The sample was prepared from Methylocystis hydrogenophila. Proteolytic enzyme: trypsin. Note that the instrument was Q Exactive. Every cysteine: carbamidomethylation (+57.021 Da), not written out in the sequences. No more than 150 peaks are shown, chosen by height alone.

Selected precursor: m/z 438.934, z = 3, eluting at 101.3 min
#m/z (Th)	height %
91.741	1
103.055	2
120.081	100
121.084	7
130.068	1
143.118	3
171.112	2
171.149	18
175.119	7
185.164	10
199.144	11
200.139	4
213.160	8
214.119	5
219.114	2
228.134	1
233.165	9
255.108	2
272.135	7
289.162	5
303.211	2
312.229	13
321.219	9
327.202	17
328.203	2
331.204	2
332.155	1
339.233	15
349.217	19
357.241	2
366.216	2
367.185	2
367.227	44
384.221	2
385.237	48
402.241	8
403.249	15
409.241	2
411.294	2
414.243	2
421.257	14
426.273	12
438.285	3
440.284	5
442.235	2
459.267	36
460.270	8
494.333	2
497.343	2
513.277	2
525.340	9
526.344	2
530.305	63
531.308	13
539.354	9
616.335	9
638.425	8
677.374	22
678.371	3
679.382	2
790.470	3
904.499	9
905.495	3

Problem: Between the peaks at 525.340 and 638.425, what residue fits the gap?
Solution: The residue mass of leucine or isoleucine (L/I) is 113.084, which matches the gap of 113.085.

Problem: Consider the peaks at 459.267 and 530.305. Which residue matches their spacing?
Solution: The gap amounts to 71.038; the matching residue is alanine (A) at residue mass 71.037.

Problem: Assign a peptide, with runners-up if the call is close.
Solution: VVLVNIFAGINR - 99%

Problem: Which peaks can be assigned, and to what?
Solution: 120.081 immonium F; 121.084 immonium F iso1; 143.118 internal GI-CO; 171.112 internal GI; 171.149 a(2); 175.119 y(1); 185.164 internal VL-CO; 199.144 b(2); 200.139 internal NI-CO; 213.160 internal VL; 214.119 internal VN; 219.114 internal FA; 228.134 internal NI; 272.135 y(2)-NH3; 289.162 y(2); 312.229 b(3); 327.202 internal LVN; 328.203 internal LVN iso1; 411.294 b(4); 426.273 internal VLVN; 440.284 internal LVNI; 459.267 y(4); 460.270 y(4) iso1; 497.343 a(5); 513.277 y(5)-NH3; 525.340 b(5); 526.344 b(5) iso1; 530.305 y(5); 531.308 y(5) iso1; 638.425 b(6); 677.374 y(6); 904.499 y(8); 905.495 y(8) iso1

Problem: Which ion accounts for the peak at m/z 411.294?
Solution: The peak at m/z 411.294 is assigned to b(4), which represents the first 4 residues (VVLV), charge 1+.

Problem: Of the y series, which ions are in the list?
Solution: y1, y2, y4, y5, y6 and y8.